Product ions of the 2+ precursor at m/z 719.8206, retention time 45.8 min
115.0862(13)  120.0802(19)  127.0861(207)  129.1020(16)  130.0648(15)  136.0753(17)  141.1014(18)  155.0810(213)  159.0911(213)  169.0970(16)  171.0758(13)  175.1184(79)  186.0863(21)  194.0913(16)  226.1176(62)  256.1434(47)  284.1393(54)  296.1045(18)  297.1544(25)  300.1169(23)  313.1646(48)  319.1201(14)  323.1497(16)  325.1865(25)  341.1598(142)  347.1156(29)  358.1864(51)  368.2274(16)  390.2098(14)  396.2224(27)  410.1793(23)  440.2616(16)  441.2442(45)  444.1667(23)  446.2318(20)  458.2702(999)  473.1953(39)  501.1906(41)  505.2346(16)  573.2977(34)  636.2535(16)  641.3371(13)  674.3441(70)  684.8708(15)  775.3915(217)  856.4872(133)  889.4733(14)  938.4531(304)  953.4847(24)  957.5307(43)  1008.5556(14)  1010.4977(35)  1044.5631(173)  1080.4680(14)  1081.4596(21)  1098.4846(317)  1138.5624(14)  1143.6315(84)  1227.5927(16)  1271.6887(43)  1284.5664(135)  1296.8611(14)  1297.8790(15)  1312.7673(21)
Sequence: GPWC(+57.02)YTTDPSVR
Certainty: high
Also possible: nothing close
Molecular formula: C63H91N17O20S
Mass error: -5.6 ppm
Measured neutral mass: 1437.627 Da
Residues whose order the peaks leave open: G1-P2, P9-V11
Fragment annotation:
ion	m/z
a2	127.0861
Imm-Y	136.0753
b2	155.0810
Imm-W	159.0911
y1	175.1184
int. PW-CO	256.1434
int. PW	284.1393
int. DPS	300.1169
a3	313.1646
int. WC(+57.02)-CO	319.1201
b3-H2O	323.1497
b3	341.1598
int. WC(+57.02)	347.1156
y4-H2O	440.2616
y4-NH3	441.2442
int. PWC(+57.02)	444.1667
y4	458.2702
a4	473.1953
b4	501.1906
y5	573.2977
y6	674.3441
y7	775.3915
y8	938.4531
y9-H2O	1080.4680
y9-NH3	1081.4596
y9	1098.4846
y10	1284.5664

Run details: enzyme=trypsin. The instrument used was LTQ Orbitrap Velos.